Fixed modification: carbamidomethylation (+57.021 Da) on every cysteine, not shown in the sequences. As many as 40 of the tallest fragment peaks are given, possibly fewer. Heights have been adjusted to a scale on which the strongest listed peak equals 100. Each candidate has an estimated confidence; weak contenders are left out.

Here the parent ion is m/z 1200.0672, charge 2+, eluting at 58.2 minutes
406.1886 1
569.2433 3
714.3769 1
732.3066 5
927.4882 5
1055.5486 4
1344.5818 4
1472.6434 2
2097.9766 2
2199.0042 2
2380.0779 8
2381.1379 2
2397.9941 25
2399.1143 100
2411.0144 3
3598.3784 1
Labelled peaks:
* 406.1886 = y3
* 569.2433 = y4
* 732.3066 = y5
* 1344.5818 = y11
* 1472.6434 = y12
* 2097.9766 = y18
* 2199.0042 = y19
* 714.3769 = b7
* 927.4882 = b9
* 1055.5486 = b10
* 2399.1143 = p
Proposed sequence: TVTLNGQNVQPEDTAVYYCAR
P(correct): 90%
Mods: only the fixed ones
Chemical formula: C102H159N29O36S
Theoretical neutral mass: 2398.1223 Da
Mass error: -1.0 ppm
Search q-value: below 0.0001
Observed mass: 2398.120 Da

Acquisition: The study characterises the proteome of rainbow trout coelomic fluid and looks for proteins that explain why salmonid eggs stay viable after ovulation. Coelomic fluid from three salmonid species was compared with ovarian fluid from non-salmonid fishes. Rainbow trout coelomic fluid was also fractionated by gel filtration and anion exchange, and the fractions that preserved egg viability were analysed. The protease used was trypsin. Acquisition was done on timsTOF Pro.